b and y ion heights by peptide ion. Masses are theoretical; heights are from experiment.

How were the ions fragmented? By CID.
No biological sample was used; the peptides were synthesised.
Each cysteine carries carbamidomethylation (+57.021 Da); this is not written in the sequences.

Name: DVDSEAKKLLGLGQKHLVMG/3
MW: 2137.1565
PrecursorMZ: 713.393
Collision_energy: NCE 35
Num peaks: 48
207.080 20 y2
215.103 29 b2
306.148 20 y3
330.130 31 b3
373.172 11 b7 2+
417.162 27 b4
419.232 15 y4
435.237 17 y8 2+
437.219 4 b8 2+
491.779 17 y9 2+
493.761 35 b9 2+
520.289 37 y10 2+
546.204 34 b5
550.303 93 b10 2+
556.291 129 y5
576.832 48 y11 2+
617.241 169 b6
633.374 31 y12 2+
635.356 282 b12 2+
684.386 120 y6
697.421 72 y13 2+
727.896 24 b14 2+
745.336 24 b7
761.469 38 y14 2+
791.944 109 b15 2+
796.987 99 y15 2+
812.445 48 y7
860.473 120 b16 2+
861.508 100 y16 2+
869.466 269 y8
873.431 74 b8
905.024 122 y17 2+
917.015 429 b17 2+
962.538 394 y18 2+
966.549 999 b18 2+
982.550 60 y9
986.515 47 b9
1032.070 12 b19 2+
1039.572 82 y10
1099.599 65 b10
1152.656 16 y11
1156.621 15 b11
1265.740 5 y12
1269.705 9 b12
1326.726 4 b13
1393.835 4 y13
1454.785 3 b14
1582.880 1 b15

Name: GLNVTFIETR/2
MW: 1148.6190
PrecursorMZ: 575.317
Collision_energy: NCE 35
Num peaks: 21
171.113 14 b2
175.119 12 y1
276.167 107 y2
285.156 171 b3
333.184 2 y5 2+
383.708 6 y6 2+
384.224 330 b4
405.209 205 y3
433.243 4 y7 2+
485.272 251 b5
490.264 182 y8 2+
518.293 312 y4
546.806 21 y9 2+
632.340 151 b6
665.362 498 y5
745.424 122 b7
766.409 999 y6
865.478 149 y7
874.467 106 b8
975.515 32 b9
979.521 141 y8

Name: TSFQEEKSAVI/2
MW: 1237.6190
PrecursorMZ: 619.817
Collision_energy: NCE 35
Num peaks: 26
189.087 3 b2
231.170 87 y2
259.171 8 y5 2+
302.207 5 y3
336.155 15 b3
388.213 8 y7 2+
389.239 12 y4
452.243 3 y8 2+
464.214 46 b4
469.217 12 b8 2+
504.735 256 b9 2+
517.334 42 y5
525.777 127 y9 2+
554.269 999 b10 2+
569.293 8 y10 2+
593.257 67 b5
646.377 39 y6
722.299 178 b6
775.420 49 y7
850.394 64 b7
903.478 33 y8
937.426 15 b8
1008.463 416 b9
1050.547 13 y9
1107.532 173 b10
1137.579 1 y10

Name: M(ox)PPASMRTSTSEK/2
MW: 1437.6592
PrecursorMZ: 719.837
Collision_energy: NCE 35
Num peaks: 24
245.095 53 b2
276.155 60 y2
363.187 31 y3
404.712 23 y7 2+
413.185 35 b4
464.235 34 y4
470.232 7 y8 2+
500.217 39 b5
551.267 62 y5
582.263 19 b11 2+
597.793 999 y11 2+
631.258 91 b6
646.784 375 b12 2+
787.359 70 b7
808.416 22 y7
888.407 22 b8
939.456 40 y8
975.439 20 b9
1026.488 93 y9
1076.486 44 b10
1097.526 112 y10
1163.518 27 b11
1194.578 324 y11
1292.561 95 b12

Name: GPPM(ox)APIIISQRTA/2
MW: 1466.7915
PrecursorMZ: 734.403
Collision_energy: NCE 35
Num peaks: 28
252.134 16 b3
347.204 55 y3
399.170 77 b4
451.277 5 y8 2+
470.207 321 b5
475.262 77 y4
535.322 17 y10 2+
562.294 574 y5
567.260 39 b6
608.840 22 y11 2+
639.355 163 b12 2+
657.366 435 y12 2+
675.378 354 y6
680.344 177 b7
689.879 102 b13 2+
705.892 394 y13 2+
788.462 208 y7
793.428 196 b8
901.547 42 y8
906.512 338 b9
993.544 47 b10
998.599 999 y9
1069.636 252 y10
1121.602 44 b11
1216.672 52 y11
1277.703 6 b12
1313.725 327 y12
1410.777 1 y13